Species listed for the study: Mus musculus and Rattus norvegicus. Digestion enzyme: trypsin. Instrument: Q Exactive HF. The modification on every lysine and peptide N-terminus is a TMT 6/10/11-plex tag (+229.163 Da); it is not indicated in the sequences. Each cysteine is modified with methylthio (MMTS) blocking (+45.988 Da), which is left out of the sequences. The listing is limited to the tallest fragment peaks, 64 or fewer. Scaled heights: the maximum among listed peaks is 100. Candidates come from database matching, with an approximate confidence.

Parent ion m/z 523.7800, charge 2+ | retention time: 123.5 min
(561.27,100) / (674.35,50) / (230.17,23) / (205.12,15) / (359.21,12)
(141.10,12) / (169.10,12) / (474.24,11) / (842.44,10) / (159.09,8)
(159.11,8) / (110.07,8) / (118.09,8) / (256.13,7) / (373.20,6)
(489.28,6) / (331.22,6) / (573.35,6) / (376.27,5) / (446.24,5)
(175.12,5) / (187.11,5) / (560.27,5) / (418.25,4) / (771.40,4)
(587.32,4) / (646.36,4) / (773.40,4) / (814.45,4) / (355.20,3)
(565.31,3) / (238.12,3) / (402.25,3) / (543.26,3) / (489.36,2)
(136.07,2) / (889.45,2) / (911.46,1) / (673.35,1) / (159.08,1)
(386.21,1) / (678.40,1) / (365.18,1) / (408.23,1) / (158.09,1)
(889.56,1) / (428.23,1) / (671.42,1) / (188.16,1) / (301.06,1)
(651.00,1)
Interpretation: ESDIPASV 99%
Calculated mass: 1045.5494 Da | Matched intensity: 76% | Backbone bonds with an ion: 7 of 7 | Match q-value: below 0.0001
What each peak is: y1 (118.09), y2 (205.12), y4 (373.20), b1 (359.21), b2 (446.24), b3 (561.27), b4 (674.35), b5 (771.40), b6 (842.44), y2-H2O (187.11), y4-H2O (355.20), b2-H2O (428.23), b3-H2O (543.26), b7-H2O (911.46), a1 (331.22), a2 (418.25), a4 (646.36), a6 (814.45), int PA-CO (141.10), int AS (159.08), int PA (169.10), int PAS-H2O (238.12), int PAS (256.13), intact tag (230.17)